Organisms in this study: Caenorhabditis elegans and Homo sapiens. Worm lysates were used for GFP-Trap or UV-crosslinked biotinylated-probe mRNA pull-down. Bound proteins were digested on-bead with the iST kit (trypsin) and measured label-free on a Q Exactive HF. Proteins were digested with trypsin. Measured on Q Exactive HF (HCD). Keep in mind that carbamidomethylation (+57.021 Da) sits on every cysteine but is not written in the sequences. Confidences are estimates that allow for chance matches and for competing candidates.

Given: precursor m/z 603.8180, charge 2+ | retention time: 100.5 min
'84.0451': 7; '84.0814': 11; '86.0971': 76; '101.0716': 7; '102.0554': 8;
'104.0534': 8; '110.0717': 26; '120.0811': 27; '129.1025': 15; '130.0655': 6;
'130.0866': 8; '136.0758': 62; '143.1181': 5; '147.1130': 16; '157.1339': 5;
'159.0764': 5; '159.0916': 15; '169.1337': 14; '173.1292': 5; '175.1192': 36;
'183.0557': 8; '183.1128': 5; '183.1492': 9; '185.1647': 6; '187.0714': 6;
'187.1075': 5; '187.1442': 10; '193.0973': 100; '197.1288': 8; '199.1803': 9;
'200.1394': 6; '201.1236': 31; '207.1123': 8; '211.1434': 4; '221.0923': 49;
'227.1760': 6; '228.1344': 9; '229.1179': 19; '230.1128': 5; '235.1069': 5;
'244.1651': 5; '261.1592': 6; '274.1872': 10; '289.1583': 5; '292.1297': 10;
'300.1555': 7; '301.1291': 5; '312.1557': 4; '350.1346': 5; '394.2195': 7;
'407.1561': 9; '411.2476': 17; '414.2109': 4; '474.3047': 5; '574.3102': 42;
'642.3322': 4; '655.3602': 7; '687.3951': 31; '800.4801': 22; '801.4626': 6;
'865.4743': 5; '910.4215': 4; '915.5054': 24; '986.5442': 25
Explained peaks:
y1 +R 175.12
y2 +V 274.19
y3 +H 411.25
y4 +Y 574.31
y5 +L 687.40
y6 +L 800.48
y7 +D 915.51
y8 +A 986.54
b2 +GY 221.09
b3 +A 292.13
b4 +D 407.16
y3-NH3 394.22
a2 193.10
int AD-CO 159.08
int AD 187.07
int LL-CO 199.18
int DL-CO 201.12
int YA-CO 207.11
int LL 227.18
int DL 229.12
int YA 235.11
int ADL 300.16
int YH 301.13
int YAD 350.13
int LYH 414.21
Imm-L/I 86.10
Imm-H 110.07
Imm-Y 136.08
Assignment: GYADLLYHVR (confidence 99%)
Mods: none | Monoisotopic mass: 1205.6193 Da | Mass error: +1.8 ppm | Share of listed intensity explained: 70% | Bonds covered: 8 of 9 | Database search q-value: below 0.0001 | Organism: Caenorhabditis elegans | Stretches of unproven order: G1-Y2